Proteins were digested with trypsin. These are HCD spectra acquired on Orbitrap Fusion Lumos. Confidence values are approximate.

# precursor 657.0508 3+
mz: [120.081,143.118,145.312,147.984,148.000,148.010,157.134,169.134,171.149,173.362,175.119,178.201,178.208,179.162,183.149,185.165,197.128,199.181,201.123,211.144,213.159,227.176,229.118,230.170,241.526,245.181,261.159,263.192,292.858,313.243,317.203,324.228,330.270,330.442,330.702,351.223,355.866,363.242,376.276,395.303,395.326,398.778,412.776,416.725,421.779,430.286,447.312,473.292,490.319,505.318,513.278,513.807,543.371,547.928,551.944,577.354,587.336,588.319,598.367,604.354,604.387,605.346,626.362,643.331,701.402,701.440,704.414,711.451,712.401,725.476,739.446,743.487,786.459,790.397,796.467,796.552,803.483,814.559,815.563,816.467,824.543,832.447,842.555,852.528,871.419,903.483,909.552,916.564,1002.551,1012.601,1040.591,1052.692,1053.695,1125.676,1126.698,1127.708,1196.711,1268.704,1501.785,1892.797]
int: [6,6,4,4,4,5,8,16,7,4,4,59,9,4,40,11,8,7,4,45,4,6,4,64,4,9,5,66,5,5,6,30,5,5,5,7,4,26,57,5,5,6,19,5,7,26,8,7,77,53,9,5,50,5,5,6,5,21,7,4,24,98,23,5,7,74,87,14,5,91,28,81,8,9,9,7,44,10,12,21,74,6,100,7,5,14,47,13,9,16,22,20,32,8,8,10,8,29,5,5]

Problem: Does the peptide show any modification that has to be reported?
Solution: Yes; a TMT 6/10/11-plex tag on K16.

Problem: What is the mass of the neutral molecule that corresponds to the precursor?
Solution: By the relation M = (m/z − 1.00728) × 3, M is 1968.131 Da.

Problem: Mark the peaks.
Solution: 701.440 -> y4+, 230.170 -> tag ion, 376.276 -> y1+, 505.318 -> y2+, 909.552 -> b9+, 1268.704 -> b12+, 739.446 -> b7+, 604.387 -> y3+, 626.362 -> b6+, 1040.591 -> b10+, 816.467 -> y5+, 1012.601 -> a10+, 711.451 -> a7+, 513.278 -> b5+, 852.528 -> b8+, 598.367 -> a6+, 351.223 -> y4++

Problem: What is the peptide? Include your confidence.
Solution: GRDLAILLGMLDPVEK[TMT6plex] (confidence 99%)

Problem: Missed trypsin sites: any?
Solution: The missed-cleavage count is 1, with no cut after R2.

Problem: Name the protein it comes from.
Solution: Peroxiredoxin-6 (Prdx6, O08709), residues 107 to 122.

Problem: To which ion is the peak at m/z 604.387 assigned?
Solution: The signal at m/z 604.387 is annotated y3+: the last 3 residues (VEK), charge 1+.

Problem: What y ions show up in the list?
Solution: y1, y2, y3, y4 and y5.